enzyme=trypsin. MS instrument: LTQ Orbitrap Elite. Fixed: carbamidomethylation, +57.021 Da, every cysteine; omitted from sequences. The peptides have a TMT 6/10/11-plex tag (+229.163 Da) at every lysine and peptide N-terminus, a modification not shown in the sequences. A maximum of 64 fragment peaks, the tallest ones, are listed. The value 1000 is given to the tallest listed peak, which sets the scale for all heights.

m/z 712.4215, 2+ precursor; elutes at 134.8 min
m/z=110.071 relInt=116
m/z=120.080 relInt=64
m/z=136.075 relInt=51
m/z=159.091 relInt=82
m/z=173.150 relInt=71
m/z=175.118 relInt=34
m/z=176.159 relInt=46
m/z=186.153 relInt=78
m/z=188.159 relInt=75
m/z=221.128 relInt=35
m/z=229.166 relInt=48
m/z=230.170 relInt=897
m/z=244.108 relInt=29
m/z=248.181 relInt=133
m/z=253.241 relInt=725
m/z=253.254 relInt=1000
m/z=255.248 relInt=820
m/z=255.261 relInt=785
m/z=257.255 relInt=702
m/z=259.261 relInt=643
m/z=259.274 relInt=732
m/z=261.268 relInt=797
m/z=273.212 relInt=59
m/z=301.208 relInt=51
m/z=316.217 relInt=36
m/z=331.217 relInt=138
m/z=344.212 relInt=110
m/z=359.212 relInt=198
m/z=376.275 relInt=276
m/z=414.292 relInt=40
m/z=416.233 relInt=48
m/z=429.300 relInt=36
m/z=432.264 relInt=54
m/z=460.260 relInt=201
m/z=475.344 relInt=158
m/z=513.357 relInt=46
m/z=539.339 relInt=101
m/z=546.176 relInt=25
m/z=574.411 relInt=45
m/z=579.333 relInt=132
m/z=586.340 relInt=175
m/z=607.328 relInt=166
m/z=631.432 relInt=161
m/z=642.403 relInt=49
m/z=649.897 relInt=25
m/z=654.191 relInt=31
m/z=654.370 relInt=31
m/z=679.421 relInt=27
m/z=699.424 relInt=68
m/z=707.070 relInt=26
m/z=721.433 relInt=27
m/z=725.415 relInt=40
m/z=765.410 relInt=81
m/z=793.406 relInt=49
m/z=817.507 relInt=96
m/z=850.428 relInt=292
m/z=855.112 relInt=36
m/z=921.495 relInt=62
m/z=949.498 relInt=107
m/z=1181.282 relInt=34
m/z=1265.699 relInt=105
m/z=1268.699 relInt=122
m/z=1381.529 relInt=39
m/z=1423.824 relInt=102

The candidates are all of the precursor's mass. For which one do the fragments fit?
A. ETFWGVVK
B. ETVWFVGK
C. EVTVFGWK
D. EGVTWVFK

A; ETFWGVVK.

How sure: near certain, 99%
Assignments: 120.080 (imm F); 159.091 (imm W); 230.170 (intact tag); 316.217 (y4++); 331.217 (a1); 359.212 (b1); 376.275 (y1); 432.264 (a2); 460.260 (b2); 475.344 (y2); 574.411 (y3); 579.333 (a3); 607.328 (b3); 631.432 (y4); 765.410 (a4); 793.406 (b4); 817.507 (y5); 850.428 (b5); 921.495 (a6); 949.498 (b6); 1423.824 (parent)